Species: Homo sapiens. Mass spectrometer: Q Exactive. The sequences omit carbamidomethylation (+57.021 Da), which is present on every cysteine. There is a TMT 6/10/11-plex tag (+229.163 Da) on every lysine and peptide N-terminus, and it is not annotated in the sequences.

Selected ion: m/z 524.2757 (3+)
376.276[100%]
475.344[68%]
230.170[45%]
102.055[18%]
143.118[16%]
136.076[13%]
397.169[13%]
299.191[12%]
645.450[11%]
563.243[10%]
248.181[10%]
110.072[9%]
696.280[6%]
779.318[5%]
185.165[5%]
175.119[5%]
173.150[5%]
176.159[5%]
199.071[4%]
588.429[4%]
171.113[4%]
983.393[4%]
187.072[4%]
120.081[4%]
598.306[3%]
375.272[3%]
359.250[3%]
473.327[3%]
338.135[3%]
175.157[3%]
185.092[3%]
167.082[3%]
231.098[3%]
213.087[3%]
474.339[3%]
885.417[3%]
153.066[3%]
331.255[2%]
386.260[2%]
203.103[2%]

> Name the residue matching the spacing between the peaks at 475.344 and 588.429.
Gap of 113.085 observed, consistent with residue mass 113.084 for leucine or isoleucine (L/I).

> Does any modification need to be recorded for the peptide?
Yes, it carries phosphorylation on S1.

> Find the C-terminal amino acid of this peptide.
Residue: lysine (K).

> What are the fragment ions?
376.276	y1
475.344	y2
588.429	y3
645.450	y4
397.169	b1
696.280	b4
983.393	b7
359.250	y1-NH3
563.243	b3-H2O
598.306	b4-H3PO4
779.318	b5-H2O
885.417	b7-H3PO4
143.118	int(GL-CO)
167.082	int(PS-H2O)
171.113	int(GL)
185.092	int(PS)
187.072	int(EG)
203.103	int(TE-CO)
213.087	int(TE-H2O)
231.098	int(TE)
102.055	imm. E
230.170	tag ion

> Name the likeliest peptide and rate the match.
1) S[+79.9663]PSDTEGLVK, probability 0.99

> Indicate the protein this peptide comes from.
Myelin protein zero-like protein 1 (MPZL1, O95297), residues 219 to 228.

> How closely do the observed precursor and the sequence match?
Expected m/z 524.2758; deviation -0.3 ppm.